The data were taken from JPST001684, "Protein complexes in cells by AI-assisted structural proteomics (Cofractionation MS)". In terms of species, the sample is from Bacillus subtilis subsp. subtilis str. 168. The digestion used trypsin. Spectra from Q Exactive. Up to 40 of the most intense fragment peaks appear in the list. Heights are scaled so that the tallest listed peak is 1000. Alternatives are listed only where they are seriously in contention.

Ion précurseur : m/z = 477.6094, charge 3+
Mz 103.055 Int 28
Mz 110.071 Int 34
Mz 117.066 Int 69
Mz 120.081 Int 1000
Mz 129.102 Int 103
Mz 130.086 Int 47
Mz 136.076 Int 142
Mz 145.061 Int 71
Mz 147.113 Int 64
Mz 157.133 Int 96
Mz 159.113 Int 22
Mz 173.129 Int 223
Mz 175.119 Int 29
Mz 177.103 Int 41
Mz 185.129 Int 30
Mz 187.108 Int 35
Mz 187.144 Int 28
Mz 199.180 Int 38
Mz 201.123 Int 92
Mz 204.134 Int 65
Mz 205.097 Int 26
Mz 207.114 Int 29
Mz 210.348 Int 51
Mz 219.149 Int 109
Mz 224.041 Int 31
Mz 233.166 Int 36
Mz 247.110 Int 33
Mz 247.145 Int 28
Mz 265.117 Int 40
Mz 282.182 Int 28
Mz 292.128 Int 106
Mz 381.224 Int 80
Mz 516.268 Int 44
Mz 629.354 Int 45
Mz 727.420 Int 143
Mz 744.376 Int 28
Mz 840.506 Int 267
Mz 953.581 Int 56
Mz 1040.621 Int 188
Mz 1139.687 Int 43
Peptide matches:
- SGFVSIIGRPNVGK: firm, 99%
Molecular formula: C64H107N19O18 | Monoisotopic mass: 1429.8041 Da | Mass error: +1.6 ppm | Backbone bonds with an ion: 8 of 13 | Source protein: GTPase Era (era, P42182) | Organism: Bacillus subtilis | Precursor neutral mass: 1429.806 Da | Residues whose order the peaks leave open: S1-G2, G8-V12
Explained peaks: 117.07: a2; 120.08: immonium F; 129.10: y1-H2O; 130.09: y1-NH3; 145.06: b2; 147.11: y1; 173.13: int SI-CO; 177.10: int GF-CO; 187.11: y2-NH3; 201.12: int SI; 204.13: y2; 205.10: int GF; 219.15: int FV-CO; 247.15: int FV; 292.13: b3; 727.42: y7; 840.51: y8; 953.58: y9; 1040.62: y10; 1139.69: y11